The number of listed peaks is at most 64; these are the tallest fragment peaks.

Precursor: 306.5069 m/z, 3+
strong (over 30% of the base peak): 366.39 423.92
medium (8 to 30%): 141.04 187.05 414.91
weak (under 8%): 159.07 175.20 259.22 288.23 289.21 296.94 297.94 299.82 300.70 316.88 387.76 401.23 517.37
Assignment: ADVDITKR 99%
Modified residues: none
Order not shown by the fragments: I5-R8
Annotated peaks:
517.37: y4
259.22: y4 2+
316.88: y5 2+
366.39: y6 2+
423.92: y7 2+
187.05: b2
401.23: b4
414.91: y7-H2O 2+
159.07: a2

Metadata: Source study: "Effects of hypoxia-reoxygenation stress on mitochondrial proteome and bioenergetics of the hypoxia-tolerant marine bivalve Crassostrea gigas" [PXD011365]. The biological material was derived from Magallana gigas. Conditions of this sample: material: gill mitochondria. Enzyme used for proteolysis: trypsin. Fragmented using CID. Low-resolution MS/MS; allow 0.5 m/z on fragment masses.